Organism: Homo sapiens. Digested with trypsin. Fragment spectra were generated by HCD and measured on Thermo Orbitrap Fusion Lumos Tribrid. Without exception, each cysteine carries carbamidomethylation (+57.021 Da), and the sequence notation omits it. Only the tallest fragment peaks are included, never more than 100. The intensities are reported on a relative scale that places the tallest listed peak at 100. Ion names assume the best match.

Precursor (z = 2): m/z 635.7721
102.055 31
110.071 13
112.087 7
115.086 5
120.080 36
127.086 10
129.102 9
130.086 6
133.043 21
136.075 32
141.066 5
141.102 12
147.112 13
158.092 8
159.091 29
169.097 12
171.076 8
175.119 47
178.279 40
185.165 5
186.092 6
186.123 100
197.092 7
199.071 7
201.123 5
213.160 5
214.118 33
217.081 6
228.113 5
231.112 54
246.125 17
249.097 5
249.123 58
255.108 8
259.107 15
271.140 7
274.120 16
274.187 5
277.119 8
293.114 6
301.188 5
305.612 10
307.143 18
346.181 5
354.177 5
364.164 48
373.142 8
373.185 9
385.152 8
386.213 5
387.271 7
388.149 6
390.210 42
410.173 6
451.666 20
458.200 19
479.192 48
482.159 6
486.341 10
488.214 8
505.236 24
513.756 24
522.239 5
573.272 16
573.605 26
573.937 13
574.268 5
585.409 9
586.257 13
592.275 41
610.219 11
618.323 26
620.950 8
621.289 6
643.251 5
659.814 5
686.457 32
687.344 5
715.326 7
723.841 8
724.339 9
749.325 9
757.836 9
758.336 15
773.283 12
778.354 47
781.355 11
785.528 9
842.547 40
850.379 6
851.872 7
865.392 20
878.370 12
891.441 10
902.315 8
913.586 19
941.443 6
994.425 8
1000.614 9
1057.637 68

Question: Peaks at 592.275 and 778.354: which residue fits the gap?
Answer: Observed difference: 186.079. Matching residue: tryptophan (W). Residue mass: 186.079.

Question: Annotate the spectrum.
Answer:
m/z 147.11: y1 +K
m/z 307.14: y2 +C
m/z 364.16: y3 +G
m/z 479.19: y4 +D
m/z 592.28: y5 +I
m/z 778.35: y6 +W
m/z 865.39: y7 +S
m/z 994.43: y8 +E
m/z 277.12: b2 +EF
m/z 129.10: y1-18
m/z 130.09: y1-17
m/z 574.27: y5-18
m/z 259.11: b2-18
m/z 388.15: b3-18
m/z 102.06: a1
m/z 249.12: a2
m/z 120.08: F immonium
m/z 133.04: C(cam) immonium
m/z 159.09: W immonium

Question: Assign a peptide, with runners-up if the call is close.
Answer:
- EFESWIDGCK [confident]
Probably co-isolated: NVGSAGVTVVIVR (2+, m/z 635.88): y1 175.12, b2 214.12, b3 271.14, y2 274.19, y3 387.27, y4 486.34, y5 585.41, y6 686.46, y7 785.53, y8 842.55, y9 913.59, y10 1000.61, y11 1057.64